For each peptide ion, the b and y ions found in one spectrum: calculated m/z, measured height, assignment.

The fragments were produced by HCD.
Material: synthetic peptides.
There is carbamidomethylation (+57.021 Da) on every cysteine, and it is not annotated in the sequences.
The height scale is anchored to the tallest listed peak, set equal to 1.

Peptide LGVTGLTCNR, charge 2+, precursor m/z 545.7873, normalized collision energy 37
171.113 <0.22> b2;
175.119 <0.12> y1;
270.181 <0.06> b3;
289.162 <0.03> y2;
371.229 <0.03> b4;
449.193 <0.13> y3;
550.240 <0.43> y4;
663.324 <0.18> y5;
720.346 <0.81> y6;
821.393 <1.00> y7;
920.462 <0.08> y8;
977.483 <0.30> y9

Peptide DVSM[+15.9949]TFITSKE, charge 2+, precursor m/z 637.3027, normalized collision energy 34
148.060 <0.61> y1;
215.103 <0.70> b2;
276.155 <0.60> y2;
302.135 <0.18> b3;
363.187 <0.60> y3;
413.221 <0.01> y7++;
449.170 <0.08> b4;
464.235 <1.00> y4;
486.739 <0.03> y8++;
530.255 <0.07> y9++;
550.218 <0.04> b5;
577.319 <0.40> y5;
724.388 <0.24> y6;
825.435 <0.42> y7;
972.471 <0.09> y8;
1059.503 <0.28> y9

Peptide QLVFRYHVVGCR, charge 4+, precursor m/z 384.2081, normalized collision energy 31
175.119 <0.20> y1;
335.150 <0.05> y2;
364.187 <0.03> y6++;
392.171 <0.81> y3;
398.538 <0.09> y9+++;
431.561 <0.08> y10+++;
445.719 <0.01> y7++;
491.239 <1.00> y4;
523.769 <0.05> y8++;
590.308 <0.26> y5;
597.303 <0.30> y9++;
646.838 <0.08> y10++;
703.380 <0.21> y11++;
727.367 <0.02> y6;
890.430 <0.02> y7

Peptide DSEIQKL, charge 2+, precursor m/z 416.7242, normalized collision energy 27
132.102 <0.28> y1;
203.066 <0.66> b2;
251.173 <0.02> y4++;
260.197 <0.87> y2;
315.695 <0.03> y5++;
332.109 <0.52> b3;
351.177 <0.03> b6++;
359.211 <0.13> y6++;
388.255 <0.53> y3;
445.193 <0.21> b4;
501.340 <1.00> y4;
573.251 <0.08> b5;
630.382 <0.96> y5;
701.346 <0.04> b6;
717.414 <0.08> y6

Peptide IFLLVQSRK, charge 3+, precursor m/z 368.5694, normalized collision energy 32
259.656 <0.02> y4++;
261.160 <0.64> b2;
309.190 <0.16> y5++;
365.732 <0.22> y6++;
374.244 <0.11> b3;
422.274 <0.09> y7++;
495.808 <0.04> y8++;
518.305 <0.76> y4;
617.373 <1.00> y5;
730.457 <0.78> y6;
843.541 <0.04> y7

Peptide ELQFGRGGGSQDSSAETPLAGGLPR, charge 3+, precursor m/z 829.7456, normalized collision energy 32
175.119 <0.03> y1;
243.134 <0.05> b2;
272.172 <0.11> y2;
371.193 <0.06> b3;
385.256 <0.02> y3;
390.740 <0.13> y8++;
441.264 <0.02> y9++;
442.277 <0.02> y4;
499.299 <0.24> y5;
559.273 <0.01> b11++;
570.336 <0.32> y6;
616.786 <0.02> b12++;
683.420 <0.11> y7;
703.818 <0.01> b14++;
731.383 <0.04> b6;
780.473 <1.00> y8;
803.858 <0.01> b16++;
881.520 <0.28> y9;
902.448 <0.03> b9;
985.488 <0.02> y21++;
989.480 <0.04> b10;
1010.563 <0.24> y10;
1059.022 <0.07> y22++;
1081.600 <0.15> y11;
1117.538 <0.04> b11;
1123.051 <0.04> y23++;
1168.632 <0.07> y12;
1232.565 <0.11> b12;
1255.664 <0.04> y13;
1319.597 <0.03> b13;
1406.630 <0.03> b14;
1477.667 <0.02> b15;
1606.709 <0.04> b16;
1707.757 <0.03> b17

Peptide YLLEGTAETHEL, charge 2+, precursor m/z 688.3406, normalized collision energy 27
132.102 <0.03> y1;
277.155 <1.00> b2;
390.239 <0.21> b3;
398.203 <0.13> y3;
499.251 <0.14> y4;
519.281 <0.10> b4;
550.267 <0.11> y10++;
606.809 <0.04> y11++;
622.793 <0.06> b11++;
628.294 <0.09> y5;
699.331 <0.15> y6;
800.378 <0.14> y7;
857.400 <0.85> y8;
986.443 <0.70> y9;
1099.527 <0.98> y10;
1115.537 <0.03> b10;
1212.611 <0.07> y11

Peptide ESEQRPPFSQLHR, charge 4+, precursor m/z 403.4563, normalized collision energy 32
156.593 <0.07> y2++;
175.119 <0.54> y1;
213.135 <0.05> y3++;
217.082 <0.08> b2;
277.164 <0.02> y4++;
295.496 <0.02> y7+++;
312.178 <0.57> y2;
320.680 <0.12> y5++;
327.847 <0.04> y8+++;
379.881 <0.09> y9+++;
394.214 <0.10> y6++;
412.698 <0.03> b7++;
422.567 <0.03> y10+++;
425.262 <0.69> y3;
442.741 <0.25> y7++;
491.267 <0.23> y8++;
553.320 <0.38> y4;
569.317 <0.13> y9++;
633.347 <0.20> y10++;
640.353 <1.00> y5;
697.868 <0.04> y11++;
787.421 <0.32> y6;
824.390 <0.06> b7;
884.474 <0.15> y7;
981.526 <0.06> y8

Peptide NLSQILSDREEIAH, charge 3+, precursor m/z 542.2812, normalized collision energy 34
156.077 <1.00> y1;
227.114 <0.27> y2;
228.134 <0.19> b2;
315.166 <0.03> b3;
340.198 <0.04> y3;
377.696 <0.02> y6++;
435.209 <0.01> y7++;
443.225 <0.02> b4;
478.725 <0.09> y8++;
535.267 <0.16> y9++;
591.809 <0.13> y10++;
655.839 <0.08> y11++;
699.355 <0.37> y12++;
699.865 <0.19> b12++;
754.384 <0.04> y6;
755.897 <0.02> y13++;
869.411 <0.02> y7;
956.443 <0.14> y8;
1027.553 <0.05> b9;
1069.527 <0.14> y9;
1156.596 <0.02> b10;
1182.611 <0.07> y10

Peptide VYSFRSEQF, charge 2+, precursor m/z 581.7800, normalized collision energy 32
166.086 <0.12> y1;
263.139 <0.10> b2;
294.145 <0.02> y2;
350.171 <0.02> b3;
653.341 <0.02> b5;
666.321 <0.04> y5;
813.389 <0.10> y6;
869.415 <0.12> b7;
900.421 <1.00> y7;
997.474 <0.07> b8;
1063.484 <0.27> y8

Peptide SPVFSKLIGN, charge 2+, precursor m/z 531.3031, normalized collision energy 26
133.061 <0.14> y1;
185.092 <0.42> b2;
190.082 <0.28> y2;
284.160 <0.42> b3;
303.166 <0.06> y3;
380.224 <0.01> b7++;
416.250 <0.03> y4;
431.229 <0.13> b4;
436.766 <0.03> b8++;
439.261 <0.05> y8++;
465.276 <0.02> b9++;
487.787 <0.58> y9++;
518.261 <0.04> b5;
544.345 <0.09> y5;
631.377 <0.52> y6;
759.440 <0.17> b7;
778.446 <1.00> y7;
872.524 <0.25> b8;
877.514 <0.43> y8;
929.545 <0.10> b9;
974.567 <0.01> y9

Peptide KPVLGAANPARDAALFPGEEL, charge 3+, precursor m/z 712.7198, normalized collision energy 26
132.102 <0.05> y1;
261.145 <0.03> y2;
438.307 <0.01> b4;
544.261 <0.51> y5;
631.354 <0.02> b13++;
666.873 <0.17> b14++;
691.330 <0.08> y6;
723.415 <0.53> b15++;
751.446 <0.01> b8;
796.949 <1.00> b16++;
845.475 <0.02> b17++;
873.986 <0.05> b18++;
938.507 <0.17> b19++;
946.488 <0.01> y9;
1003.029 <0.06> b20++;
1445.822 <0.01> b15

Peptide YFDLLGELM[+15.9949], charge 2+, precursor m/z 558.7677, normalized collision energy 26
166.053 <1.00> y1;
279.137 <0.82> y2;
311.139 <0.15> b2;
408.180 <0.04> y3;
426.166 <0.44> b3;
465.201 <0.42> y4;
539.250 <0.26> b4;
578.285 <0.25> y5;
652.334 <0.16> b5;
709.356 <0.05> b6;
806.396 <0.06> y7;
838.398 <0.21> b7;
951.482 <0.07> b8;
953.465 <0.02> y8